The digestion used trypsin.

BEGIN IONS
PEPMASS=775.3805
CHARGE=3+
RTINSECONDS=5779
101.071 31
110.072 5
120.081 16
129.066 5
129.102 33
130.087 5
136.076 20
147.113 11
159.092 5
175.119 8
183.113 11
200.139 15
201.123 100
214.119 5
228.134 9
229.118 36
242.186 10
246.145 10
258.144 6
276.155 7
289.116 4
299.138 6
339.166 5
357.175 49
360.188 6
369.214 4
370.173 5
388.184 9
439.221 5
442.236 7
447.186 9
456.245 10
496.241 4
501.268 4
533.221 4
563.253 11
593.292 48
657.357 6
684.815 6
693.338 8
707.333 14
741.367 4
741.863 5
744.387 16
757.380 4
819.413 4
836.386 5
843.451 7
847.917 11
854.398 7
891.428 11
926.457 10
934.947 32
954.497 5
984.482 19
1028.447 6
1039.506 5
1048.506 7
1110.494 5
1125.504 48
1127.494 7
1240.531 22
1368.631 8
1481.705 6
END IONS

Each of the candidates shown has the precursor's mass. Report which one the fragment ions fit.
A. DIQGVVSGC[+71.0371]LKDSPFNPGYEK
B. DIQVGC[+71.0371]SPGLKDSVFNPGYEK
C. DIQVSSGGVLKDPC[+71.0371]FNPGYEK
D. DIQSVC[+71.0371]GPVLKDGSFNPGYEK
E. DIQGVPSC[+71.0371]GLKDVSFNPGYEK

Option C. Matches among the b and y ions: 11 for A, 14 for B, 24 for C, 12 for D and 11 for E.

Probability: 0.90
Peak assignments: 101.071 is imm. Q, 120.081 is imm. F, 129.102 is y1-H2O, 130.087 is y1-NH3, 136.076 is imm. Y, 147.113 is y1, 200.139 is QV-CO internal, 201.123 is a2, 214.119 is GGV internal, 228.134 is QV internal, 229.118 is b2, 242.186 is LK internal, 258.144 is y2-H2O, 276.155 is y2, 289.116 is SSGG internal, 339.166 is b3-H2O, 357.175 is b3, 439.221 is y3, 447.186 is PGYE internal, 456.245 is b4, 496.241 is y4, 533.221 is PC[+71.0371]FN internal, 563.253 is y9++, 593.292 is y5, 684.815 is y11++, 707.333 is y6, 741.367 is y12++, 741.863 is y12++ 13C, 819.413 is y14++, 836.386 is y7-H2O, 847.917 is y15++, 854.398 is y7, 891.428 is y16++, 934.947 is y17++, 984.482 is y18++, 1028.447 is y8, 1039.506 is y19-H2O++, 1048.506 is y19++, 1125.504 is y9, 1240.531 is y10, 1368.631 is y11, 1481.705 is y12